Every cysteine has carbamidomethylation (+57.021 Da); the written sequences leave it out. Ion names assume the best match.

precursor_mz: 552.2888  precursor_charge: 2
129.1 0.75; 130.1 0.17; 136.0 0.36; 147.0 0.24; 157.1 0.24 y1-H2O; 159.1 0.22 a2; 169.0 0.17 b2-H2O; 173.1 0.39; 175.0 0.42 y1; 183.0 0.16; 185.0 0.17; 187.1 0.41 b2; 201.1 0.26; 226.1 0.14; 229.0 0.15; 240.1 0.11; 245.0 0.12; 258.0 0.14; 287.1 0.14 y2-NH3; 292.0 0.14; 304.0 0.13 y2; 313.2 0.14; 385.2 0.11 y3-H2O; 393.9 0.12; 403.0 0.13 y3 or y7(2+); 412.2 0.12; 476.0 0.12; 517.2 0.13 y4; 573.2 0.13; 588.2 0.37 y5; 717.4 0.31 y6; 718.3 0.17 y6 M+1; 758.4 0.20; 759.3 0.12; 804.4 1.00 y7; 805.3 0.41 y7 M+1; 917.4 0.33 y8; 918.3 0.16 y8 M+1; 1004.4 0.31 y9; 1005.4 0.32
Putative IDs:
  VSLSEANVER	70%
  VSLSEANVQ(deam)R	20%
Different peptides fit this precursor.

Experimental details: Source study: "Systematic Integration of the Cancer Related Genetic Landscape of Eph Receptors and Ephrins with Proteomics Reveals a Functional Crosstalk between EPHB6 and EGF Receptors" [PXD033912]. In terms of species, the sample is from Homo sapiens. Recorded for this sample: strain: HEK293 Flp-In T-REx; material: cells; extract: streptavidin pulldown (BioID). Data were collected on Orbitrap Fusion. Fragment tolerance: 0.5 m/z.